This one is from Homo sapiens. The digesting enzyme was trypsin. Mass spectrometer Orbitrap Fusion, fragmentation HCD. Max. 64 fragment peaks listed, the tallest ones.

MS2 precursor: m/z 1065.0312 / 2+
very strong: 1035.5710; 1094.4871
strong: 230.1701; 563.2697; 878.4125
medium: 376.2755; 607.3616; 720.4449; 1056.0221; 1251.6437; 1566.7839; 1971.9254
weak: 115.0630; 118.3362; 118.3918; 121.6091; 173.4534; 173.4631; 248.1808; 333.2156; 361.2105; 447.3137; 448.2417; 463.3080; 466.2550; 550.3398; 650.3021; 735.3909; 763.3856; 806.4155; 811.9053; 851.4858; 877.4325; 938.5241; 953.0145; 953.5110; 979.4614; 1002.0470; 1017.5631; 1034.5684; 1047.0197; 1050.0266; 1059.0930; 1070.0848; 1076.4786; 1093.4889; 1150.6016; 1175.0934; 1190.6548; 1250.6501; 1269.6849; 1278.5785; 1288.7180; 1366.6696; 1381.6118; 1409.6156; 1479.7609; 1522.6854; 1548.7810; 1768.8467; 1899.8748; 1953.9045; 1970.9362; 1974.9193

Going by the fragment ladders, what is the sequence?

For precursor m/z 1065.0312 and charge 2+: neutral mass 2128.048 Da.

Take water plus a proton (19.018) as the start and read the y series from the C-terminus:
y1 376.2755: +357.2577 = K(+229.16)
y2 463.3080: +87.0325 = S
y3 550.3398: +87.0318 = S
y4 607.3616: +57.0218 = G
y5 720.4449: +113.0833 = L/I
y6 851.4858: +131.0409 = M
y7 938.5241: +87.0383 = S
y8 1035.5710: +97.0469 = P
y9 1150.6016: +115.0306 = D
y10 1251.6437: +101.0421 = T
y11 1366.6696: +115.0259 = D
y12 1479.7609: +113.0913 = L/I
y13 1566.7839: +87.0230 = S
y15 1768.8467: +202.0628 = maybe A + M, or D + S; order not shown
From: last y ion; to: whole peptide (MH+); difference: 360.21 = M with the terminal +229.16

b ladder from the N-terminus, baseline proton = 1.007:
b1 361.2105: +360.2032 = M with the terminal +229.16
b2 448.2417: +87.0312 = S
b3 563.2697: +115.0280 = D
b4 650.3021: +87.0324 = S
b5 763.3856: +113.0835 = L/I
b6 878.4125: +115.0269 = D
b7 979.4614: +101.0489 = T
b8 1094.4871: +115.0257 = D
b10 1278.5785: +184.0914 = maybe P + S; order not shown
b11 1409.6156: +131.0371 = M
b12 1522.6854: +113.0698 = L/I

(+229.16)-MSDSLDTDPSMLGSSK(+229.16), calculated mass 2128.043 Da, is the peptide that was matched. The steps do not tell L from I, so the letters chosen there are not shown by the ladders.

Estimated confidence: 99%
Peaks accounted for: 230.17 (tag ion), 333.22 (a1), 361.21 (b1), 376.28 (y1), 448.24 (b2), 463.31 (y2), 550.34 (y3), 563.27 (b3), 607.36 (y4), 650.30 (b4), 720.44 (y5), 735.39 (a5), 763.39 (b5), 851.49 (y6), 878.41 (b6), 938.52 (y7), 979.46 (b7), 1017.56 (y8-H2O), 1035.57 (y8), 1056.02 (parent-H2O 2+), 1076.48 (b8-H2O), 1094.49 (b8), 1150.60 (y9), 1251.64 (y10), 1278.58 (b10), 1366.67 (y11), 1381.61 (a11), 1409.62 (b11), 1479.76 (y12), 1522.69 (b12), 1548.78 (y13-H2O), 1566.78 (y13), 1768.85 (y15)